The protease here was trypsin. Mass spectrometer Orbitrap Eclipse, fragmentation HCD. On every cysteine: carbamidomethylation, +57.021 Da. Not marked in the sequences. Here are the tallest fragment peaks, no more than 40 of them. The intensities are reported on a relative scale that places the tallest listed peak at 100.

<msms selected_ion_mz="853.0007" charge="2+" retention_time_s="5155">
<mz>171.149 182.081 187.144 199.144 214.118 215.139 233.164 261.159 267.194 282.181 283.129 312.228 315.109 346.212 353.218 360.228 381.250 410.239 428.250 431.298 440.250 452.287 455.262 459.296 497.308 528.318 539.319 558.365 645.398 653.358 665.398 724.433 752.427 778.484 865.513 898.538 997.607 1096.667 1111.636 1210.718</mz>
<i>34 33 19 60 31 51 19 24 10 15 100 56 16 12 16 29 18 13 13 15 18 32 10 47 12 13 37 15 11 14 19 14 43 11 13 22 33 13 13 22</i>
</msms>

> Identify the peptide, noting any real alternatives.
VVLFVSPLAAVGGVITY (0.99)

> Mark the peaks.
283.13 (y(2)), 199.14 (b(2)), 312.23 (b(3)), 215.14 (int IT), 459.30 (b(4)), 171.15 (a(2)), 182.08 (y(1)), 997.61 (b(10)), 452.29 (int PLAAV), 214.12 (int VGG), 360.23 (int VLF), 261.16 (int LF), 1210.72 (b(13)), 187.14 (int IT-28), 233.16 (int LF-28), 353.22 (int PLAA), 282.18 (int PLA), 558.37 (b(5)), 431.30 (a(4)), 724.43 (b(7)-18), 1096.67 (b(11)), 645.40 (b(6))

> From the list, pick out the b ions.
b2, b3, b4, b5, b6, b10, b11 and b13.

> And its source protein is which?
MICOS complex subunit Mic60 (Mitofilin, P91928), residues 74 to 90.

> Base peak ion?
m/z 283.129 = y(2); the last 2 residues (TY), charge 1+.

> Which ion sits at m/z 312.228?
The identity of the m/z 312.228 peak is b(3): the first 3 residues (VVL), charge 1+.